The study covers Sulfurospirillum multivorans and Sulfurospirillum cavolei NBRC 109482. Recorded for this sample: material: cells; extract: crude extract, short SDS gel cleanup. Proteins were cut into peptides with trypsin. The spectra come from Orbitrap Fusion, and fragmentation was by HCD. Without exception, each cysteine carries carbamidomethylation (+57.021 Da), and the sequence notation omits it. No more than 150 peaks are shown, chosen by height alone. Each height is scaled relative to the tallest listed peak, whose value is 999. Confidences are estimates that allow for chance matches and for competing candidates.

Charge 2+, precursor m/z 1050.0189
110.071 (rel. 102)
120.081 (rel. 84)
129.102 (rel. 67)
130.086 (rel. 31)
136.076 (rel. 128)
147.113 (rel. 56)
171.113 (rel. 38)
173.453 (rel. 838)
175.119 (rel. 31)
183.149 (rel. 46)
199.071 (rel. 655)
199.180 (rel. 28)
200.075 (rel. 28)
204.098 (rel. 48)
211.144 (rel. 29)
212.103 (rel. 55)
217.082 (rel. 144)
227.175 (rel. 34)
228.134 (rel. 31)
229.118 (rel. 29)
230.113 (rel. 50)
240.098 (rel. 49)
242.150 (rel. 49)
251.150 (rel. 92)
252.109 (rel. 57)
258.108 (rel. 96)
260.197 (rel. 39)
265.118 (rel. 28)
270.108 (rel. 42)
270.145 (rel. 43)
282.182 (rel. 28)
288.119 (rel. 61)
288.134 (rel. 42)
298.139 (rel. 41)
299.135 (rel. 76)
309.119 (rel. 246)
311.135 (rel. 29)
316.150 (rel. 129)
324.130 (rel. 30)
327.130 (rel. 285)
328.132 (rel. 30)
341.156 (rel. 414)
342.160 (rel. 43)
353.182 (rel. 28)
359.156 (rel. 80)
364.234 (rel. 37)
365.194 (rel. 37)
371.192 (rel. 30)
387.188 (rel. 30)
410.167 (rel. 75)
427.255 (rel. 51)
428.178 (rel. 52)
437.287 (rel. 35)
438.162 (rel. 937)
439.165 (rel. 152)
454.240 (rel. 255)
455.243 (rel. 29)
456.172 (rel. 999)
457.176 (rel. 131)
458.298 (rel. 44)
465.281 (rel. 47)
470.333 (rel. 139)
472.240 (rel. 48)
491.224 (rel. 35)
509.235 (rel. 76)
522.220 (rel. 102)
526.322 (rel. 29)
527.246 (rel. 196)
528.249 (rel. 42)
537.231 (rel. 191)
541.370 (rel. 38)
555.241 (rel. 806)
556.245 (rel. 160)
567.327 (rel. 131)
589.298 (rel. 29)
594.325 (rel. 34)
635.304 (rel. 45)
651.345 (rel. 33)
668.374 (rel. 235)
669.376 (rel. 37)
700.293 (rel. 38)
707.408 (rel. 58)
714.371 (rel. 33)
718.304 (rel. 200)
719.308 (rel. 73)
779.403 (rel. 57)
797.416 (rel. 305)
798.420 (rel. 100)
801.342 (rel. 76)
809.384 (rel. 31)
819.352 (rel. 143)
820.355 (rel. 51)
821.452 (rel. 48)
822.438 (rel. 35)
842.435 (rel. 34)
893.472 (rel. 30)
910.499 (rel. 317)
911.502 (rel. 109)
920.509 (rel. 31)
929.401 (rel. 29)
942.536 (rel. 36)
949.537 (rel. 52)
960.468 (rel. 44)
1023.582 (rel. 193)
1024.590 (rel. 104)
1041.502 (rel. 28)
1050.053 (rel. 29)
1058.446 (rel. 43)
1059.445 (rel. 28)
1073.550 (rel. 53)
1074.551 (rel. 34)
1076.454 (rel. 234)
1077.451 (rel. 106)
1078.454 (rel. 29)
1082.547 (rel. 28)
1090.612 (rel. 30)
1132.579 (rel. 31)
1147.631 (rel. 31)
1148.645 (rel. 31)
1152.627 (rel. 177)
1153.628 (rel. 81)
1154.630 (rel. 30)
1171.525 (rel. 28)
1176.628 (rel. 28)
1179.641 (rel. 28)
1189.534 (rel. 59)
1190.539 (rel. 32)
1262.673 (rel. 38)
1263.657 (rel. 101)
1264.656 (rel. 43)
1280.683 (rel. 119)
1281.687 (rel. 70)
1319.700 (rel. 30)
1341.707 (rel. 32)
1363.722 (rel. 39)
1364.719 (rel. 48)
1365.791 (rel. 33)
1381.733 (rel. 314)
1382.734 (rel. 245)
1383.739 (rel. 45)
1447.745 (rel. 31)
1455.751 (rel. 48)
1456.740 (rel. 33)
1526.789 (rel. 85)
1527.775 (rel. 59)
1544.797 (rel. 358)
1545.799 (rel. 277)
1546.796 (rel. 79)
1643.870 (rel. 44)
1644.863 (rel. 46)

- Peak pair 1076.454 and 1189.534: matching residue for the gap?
  The residue mass of leucine or isoleucine (L/I) is 113.084, which matches the gap of 113.080.

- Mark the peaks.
  y2 +NA: 204.098
y3 +H: 341.156
y4 +L: 454.240
y5 +I: 567.327
y6 +T: 668.374
y7 +E: 797.416
y8 +I: 910.499
y9 +I: 1023.582
y10 +E: 1152.627
y11 +Q: 1280.683
y12 +T: 1381.733
y13 +Y: 1544.797
y14 +V: 1643.870
y14(2+): 822.438
b3 +(-17.03)-QGA: 240.098
b4 +S: 327.130
b5 +E: 456.172
b6 +V: 555.241
b7 +Y: 718.304
b8 +T: 819.352
b10 +QE: 1076.454
b11 +I: 1189.534
y3-NH3: 324.130
y6-NH3: 651.345
y7-H2O: 779.403
y8-NH3: 893.472
y11-H2O: 1262.673
y11-NH3: 1263.657
y12-H2O: 1363.722
y13-H2O: 1526.789
b4-H2O: 309.119
b5-H2O: 438.162
b6-H2O: 537.231
b7-H2O: 700.293
b8-H2O: 801.342
b9-H2O: 929.401
b10-H2O: 1058.446
b11-H2O: 1171.525
a3: 212.103
a4: 299.135
a5: 428.178
a6: 527.246
precursor-NH3(2+): 1041.502
internal-SE-H2O: 199.071
internal-II-CO: 199.180
internal-SE: 217.082
internal-II: 227.175
internal-EV: 229.118
internal-TQ: 230.113
internal-LH: 251.150
internal-HN: 252.109
internal-QE: 258.108
internal-YT: 265.118
internal-ASE-H2O: 270.108
internal-ASE: 288.119
internal-SEV-H2O: 298.139
internal-SEV: 316.150
internal-QEI-H2O: 353.182
internal-TQE: 359.156
internal-ILH: 364.234
internal-LHN: 365.194
internal-QEI: 371.192
internal-ASEV: 387.188
internal-TILH: 465.281
internal-TQEI: 472.240
internal-YTQE: 522.220
immonium H: 110.071
immonium Y: 136.076
internal-SE-H2O iso1: 200.075
b4 iso1: 328.132
y3 iso1: 342.160
b5-H2O iso1: 439.165
y4 iso1: 455.243
b5 iso1: 457.176
a6 iso1: 528.249
b6 iso1: 556.245
y6 iso1: 669.376
b7 iso1: 719.308
y7 iso1: 798.420
b8 iso1: 820.355
y8 iso1: 911.502
y9 iso1: 1024.590
b10-H2O iso1: 1059.445
b10 iso1: 1077.451
b10 iso2: 1078.454
y10 iso1: 1153.628
y10 iso2: 1154.630
b11 iso1: 1190.539
y11-NH3 iso1: 1264.656
y11 iso1: 1281.687
y12-H2O iso1: 1364.719
y12 iso1: 1382.734
y12 iso2: 1383.739
y13 iso1: 1545.799
y13 iso2: 1546.796
y14 iso1: 1644.863

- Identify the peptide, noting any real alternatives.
  (-17.03)-QGASEVYTQEIIETILHNA
Posterior probability: 0.99

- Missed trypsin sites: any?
  It has none.

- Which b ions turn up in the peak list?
  b3, b4, b5, b6, b7, b8, b10 and b11.

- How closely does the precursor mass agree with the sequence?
  m/z (calc) = 1050.0182; error = +0.7 ppm.

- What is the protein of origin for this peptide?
  NADH-dependent butanol dehydrogenase A (SMUL_2638, A0AA86AP85, Sulfurospirillum multivorans), residues 363 to 381.